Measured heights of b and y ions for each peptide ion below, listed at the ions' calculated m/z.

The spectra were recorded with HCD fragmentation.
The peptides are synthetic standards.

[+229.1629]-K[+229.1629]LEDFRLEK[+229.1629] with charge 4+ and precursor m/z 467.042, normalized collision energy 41
#1 Masse 294.218 Int. 8 b1++
#2 Masse 350.760 Int. 6 b2++
#3 Masse 376.276 Int. 23 y1
#4 Masse 387.755 Int. 2 y4++
#5 Masse 415.281 Int. 17 b3++
#6 Masse 416.589 Int. 4 b6+++
#7 Masse 461.290 Int. 100 y5++
#8 Masse 472.794 Int. 83 b4++
#9 Masse 497.297 Int. 1 b8+++
#10 Masse 505.318 Int. 24 y2
#11 Masse 518.803 Int. 4 y6++
#12 Masse 546.329 Int. 9 b5++
#13 Masse 583.324 Int. 2 y7++
#14 Masse 587.428 Int. 2 b1
#15 Masse 618.402 Int. 27 y3
#16 Masse 639.866 Int. 3 y8++
#17 Masse 944.582 Int. 1 b4

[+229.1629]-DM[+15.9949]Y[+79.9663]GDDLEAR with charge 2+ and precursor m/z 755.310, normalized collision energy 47
#1 Masse 175.119 Int. 70 y1
#2 Masse 246.156 Int. 100 y2
#3 Masse 345.197 Int. 53 b1
#4 Masse 375.199 Int. 8 y3
#5 Masse 488.283 Int. 45 y4
#6 Masse 492.233 Int. 5 b2
#7 Masse 603.310 Int. 20 y5
#8 Masse 718.337 Int. 1 y6
#9 Masse 775.358 Int. 4 y7
#10 Masse 1018.388 Int. 2 y8
#11 Masse 1022.338 Int. 2 b6

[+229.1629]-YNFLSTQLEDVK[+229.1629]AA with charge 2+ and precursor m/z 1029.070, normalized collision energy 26
#1 Masse 393.234 Int. 30 b1
#2 Masse 507.276 Int. 10 b2
#3 Masse 518.350 Int. 20 y3
#4 Masse 617.418 Int. 70 y4
#5 Masse 654.345 Int. 20 b3
#6 Masse 732.445 Int. 20 y5
#7 Masse 767.429 Int. 40 b4
#8 Masse 854.461 Int. 20 b5
#9 Masse 861.488 Int. 20 y6
#10 Masse 949.027 Int. 100 b12++
#11 Masse 974.572 Int. 20 y7
#12 Masse 984.546 Int. 100 b13++
#13 Masse 1083.567 Int. 10 b7
#14 Masse 1102.631 Int. 10 y8
#15 Masse 1290.710 Int. 20 y10
#16 Masse 1440.721 Int. 20 b10

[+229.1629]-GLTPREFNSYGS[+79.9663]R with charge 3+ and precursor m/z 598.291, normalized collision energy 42
#1 Masse 175.119 Int. 69 y1
#2 Masse 287.192 Int. 25 b1
#3 Masse 377.742 Int. 19 b5++
#4 Masse 400.276 Int. 70 b2
#5 Masse 442.264 Int. 12 b6++
#6 Masse 501.323 Int. 100 b3
#7 Masse 515.798 Int. 10 b7++
#8 Masse 572.819 Int. 26 b8++
#9 Masse 616.335 Int. 19 b9++
#10 Masse 697.867 Int. 8 b10++

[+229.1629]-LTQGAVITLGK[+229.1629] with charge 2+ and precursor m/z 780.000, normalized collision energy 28
#1 Masse 343.254 Int. 100 b1
#2 Masse 376.276 Int. 30 y1
#3 Masse 433.297 Int. 84 y2
#4 Masse 444.302 Int. 49 b2
#5 Masse 546.381 Int. 31 y3
#6 Masse 572.361 Int. 41 b3
#7 Masse 608.877 Int. 2 y10++
#8 Masse 629.382 Int. 22 b4
#9 Masse 647.429 Int. 71 y4
#10 Masse 700.419 Int. 46 b5
#11 Masse 760.513 Int. 62 y5
#12 Masse 799.488 Int. 59 b6
#13 Masse 859.581 Int. 26 y6
#14 Masse 912.572 Int. 35 b7
#15 Masse 930.619 Int. 8 y7
#16 Masse 987.640 Int. 27 y8
#17 Masse 1013.619 Int. 14 b8
#18 Masse 1115.699 Int. 14 y9
#19 Masse 1126.703 Int. 10 b9
#20 Masse 1183.725 Int. 6 b10
#21 Masse 1216.746 Int. 36 y10

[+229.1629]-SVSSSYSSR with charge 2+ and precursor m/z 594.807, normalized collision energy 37
#1 Masse 175.119 Int. 100 y1
#2 Masse 262.151 Int. 17 y2
#3 Masse 317.202 Int. 42 b1
#4 Masse 416.271 Int. 31 b2
#5 Masse 503.303 Int. 25 b3
#6 Masse 590.335 Int. 32 b4
#7 Masse 677.367 Int. 94 b5
#8 Masse 773.342 Int. 49 y7
#9 Masse 840.430 Int. 50 b6
#10 Masse 872.411 Int. 41 y8
#11 Masse 927.462 Int. 42 b7
#12 Masse 1014.494 Int. 53 b8

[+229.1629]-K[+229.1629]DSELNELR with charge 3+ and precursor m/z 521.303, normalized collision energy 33
#1 Masse 175.119 Int. 28 y1
#2 Masse 288.203 Int. 70 y2
#3 Masse 294.218 Int. 4 b1++
#4 Masse 351.731 Int. 51 b2++
#5 Masse 395.247 Int. 6 b3++
#6 Masse 417.246 Int. 1 y3
#7 Masse 459.768 Int. 19 b4++
#8 Masse 516.310 Int. 17 b5++
#9 Masse 531.289 Int. 3 y4
#10 Masse 573.332 Int. 42 b6++
#11 Masse 637.853 Int. 100 b7++
#12 Masse 644.373 Int. 7 y5
#13 Masse 694.395 Int. 15 b8++
#14 Masse 773.415 Int. 2 y6
#15 Masse 860.447 Int. 15 y7
#16 Masse 975.474 Int. 2 y8

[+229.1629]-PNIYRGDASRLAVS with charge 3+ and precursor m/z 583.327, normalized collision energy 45
#1 Masse 106.050 Int. 8 y1
#2 Masse 205.118 Int. 12 y2
#3 Masse 327.223 Int. 2 b1
#4 Masse 437.261 Int. 9 b5++
#5 Masse 441.266 Int. 100 b2
#6 Masse 523.285 Int. 50 b7++
#7 Masse 545.341 Int. 5 y5
#8 Masse 554.350 Int. 58 b3
#9 Masse 558.804 Int. 14 b8++
#10 Masse 602.320 Int. 25 b9++
#11 Masse 632.373 Int. 9 y6
#12 Masse 680.370 Int. 5 b10++
#13 Masse 703.410 Int. 47 y7
#14 Masse 711.378 Int. 4 y13++
#15 Masse 717.413 Int. 13 b4
#16 Masse 818.437 Int. 8 y8
#17 Masse 875.458 Int. 30 y9
#18 Masse 1045.563 Int. 5 b7
#19 Masse 1203.632 Int. 4 b9

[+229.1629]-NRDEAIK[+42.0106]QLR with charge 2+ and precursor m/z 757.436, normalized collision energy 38
#1 Masse 175.119 Int. 100 y1
#2 Masse 288.203 Int. 21 y2
#3 Masse 344.213 Int. 9 b1
#4 Masse 408.214 Int. 6 b5++
#5 Masse 416.262 Int. 7 y3
#6 Masse 464.756 Int. 7 b6++
#7 Masse 500.314 Int. 10 b2
#8 Masse 549.809 Int. 33 b7++
#9 Masse 585.833 Int. 5 y9++
#10 Masse 586.367 Int. 10 y4
#11 Masse 613.838 Int. 25 b8++
#12 Masse 615.341 Int. 21 b3
#13 Masse 744.384 Int. 10 b4
#14 Masse 770.488 Int. 19 y6
#15 Masse 815.421 Int. 8 b5
#16 Masse 899.531 Int. 22 y7
#17 Masse 928.505 Int. 21 b6
#18 Masse 1014.558 Int. 13 y8
#19 Masse 1098.610 Int. 8 b7
#20 Masse 1226.669 Int. 8 b8

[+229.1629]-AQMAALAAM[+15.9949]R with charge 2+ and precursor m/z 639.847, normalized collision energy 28
#1 Masse 175.119 Int. 82 y1
#2 Masse 301.207 Int. 100 b1
#3 Masse 429.266 Int. 38 b2
#4 Masse 560.306 Int. 38 b3
#5 Masse 702.381 Int. 50 b5
#6 Masse 719.387 Int. 22 y7
#7 Masse 815.465 Int. 58 b6
#8 Masse 886.502 Int. 73 b7
#9 Masse 957.539 Int. 54 b8
#10 Masse 978.486 Int. 47 y9
#11 Masse 1104.574 Int. 30 b9